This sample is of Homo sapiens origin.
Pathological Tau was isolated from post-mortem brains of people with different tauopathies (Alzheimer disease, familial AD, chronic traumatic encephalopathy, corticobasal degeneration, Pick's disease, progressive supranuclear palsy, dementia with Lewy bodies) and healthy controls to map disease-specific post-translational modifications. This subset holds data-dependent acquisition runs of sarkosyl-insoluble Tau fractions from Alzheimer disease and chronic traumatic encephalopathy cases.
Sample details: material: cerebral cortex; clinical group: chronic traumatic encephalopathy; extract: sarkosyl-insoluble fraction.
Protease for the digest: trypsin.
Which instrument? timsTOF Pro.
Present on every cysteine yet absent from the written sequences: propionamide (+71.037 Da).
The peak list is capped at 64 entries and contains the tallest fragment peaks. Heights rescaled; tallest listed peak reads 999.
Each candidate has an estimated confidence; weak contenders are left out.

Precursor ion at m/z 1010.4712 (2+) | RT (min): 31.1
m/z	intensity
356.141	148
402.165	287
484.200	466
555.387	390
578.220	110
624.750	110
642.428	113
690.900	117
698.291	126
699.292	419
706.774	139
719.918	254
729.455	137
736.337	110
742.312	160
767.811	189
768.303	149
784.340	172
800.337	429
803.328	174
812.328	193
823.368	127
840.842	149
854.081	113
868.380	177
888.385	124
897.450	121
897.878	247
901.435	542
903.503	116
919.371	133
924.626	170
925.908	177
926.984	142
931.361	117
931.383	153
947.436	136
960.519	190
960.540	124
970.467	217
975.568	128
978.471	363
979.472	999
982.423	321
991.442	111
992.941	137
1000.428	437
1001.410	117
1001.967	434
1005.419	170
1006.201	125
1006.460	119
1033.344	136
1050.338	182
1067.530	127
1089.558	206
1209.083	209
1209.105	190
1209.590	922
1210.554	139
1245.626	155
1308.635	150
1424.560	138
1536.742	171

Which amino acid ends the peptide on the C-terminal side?
It is lysine (K).

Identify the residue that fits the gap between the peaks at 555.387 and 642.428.
Observed difference: 87.041. Matching residue: serine (S). Residue mass: 87.032.

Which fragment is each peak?
555.39 y5; 642.43 y6; 729.46 y7; 903.50 y8; 960.52 y9; 1089.56 y10; 1536.74 y14; 901.44 y16^2; 356.14 b3; 484.20 b4; 699.29 b6; 800.34 b7; 931.38 b8; 736.34 b7-CH4SO; 978.47 precursor-CH4SO^2; 1001.97 precursor-NH3^2

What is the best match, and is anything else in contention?
AM[Oxidation]HQSQTMEGCSSPIVVK (confidence 0.99)